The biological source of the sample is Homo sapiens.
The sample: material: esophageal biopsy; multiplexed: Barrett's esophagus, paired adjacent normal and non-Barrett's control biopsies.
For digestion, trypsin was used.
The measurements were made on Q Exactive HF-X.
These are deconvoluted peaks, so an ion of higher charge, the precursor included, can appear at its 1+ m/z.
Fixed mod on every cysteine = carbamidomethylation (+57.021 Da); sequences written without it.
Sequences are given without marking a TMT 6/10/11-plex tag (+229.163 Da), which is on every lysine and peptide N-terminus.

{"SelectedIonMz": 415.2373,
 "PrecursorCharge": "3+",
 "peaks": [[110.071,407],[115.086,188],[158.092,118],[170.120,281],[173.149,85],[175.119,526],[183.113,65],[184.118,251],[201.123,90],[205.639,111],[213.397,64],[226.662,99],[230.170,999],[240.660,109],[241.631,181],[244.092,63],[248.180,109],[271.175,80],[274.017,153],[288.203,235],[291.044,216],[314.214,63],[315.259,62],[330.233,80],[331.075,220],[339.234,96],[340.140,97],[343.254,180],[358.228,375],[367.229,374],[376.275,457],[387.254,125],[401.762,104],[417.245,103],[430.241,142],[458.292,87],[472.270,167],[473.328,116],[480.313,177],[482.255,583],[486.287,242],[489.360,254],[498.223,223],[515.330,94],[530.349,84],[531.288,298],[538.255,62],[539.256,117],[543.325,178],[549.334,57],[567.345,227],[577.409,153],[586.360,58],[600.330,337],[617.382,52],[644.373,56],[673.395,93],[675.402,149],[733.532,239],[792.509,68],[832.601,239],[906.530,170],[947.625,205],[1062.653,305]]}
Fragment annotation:
175.12,y_1 +R
288.20,y_2 +I
417.25,y_3 +E
531.29,y_4 +N
644.37,y_5 +I
358.23,b_1 +Q
486.29,b_3 +GA
600.33,b_4 +N
158.09,y_1-NH3
271.18,y_2-NH3
330.23,a_1
387.25,a_2
458.29,a_3
230.17,whole tag
Potential peptides:
* QGANINEIR (confidence 99%)
Modified residues: only the fixed ones
Mass error: +1.4 ppm
Cleavages seen: 7 of 8
From protein: Poly(rC)-binding protein 1 (PCBP1, Q15365)
Position in protein: 298-306
Organism: Homo sapiens
Neutral mass: 1242.690 Da
Order taken from the database: G2-A3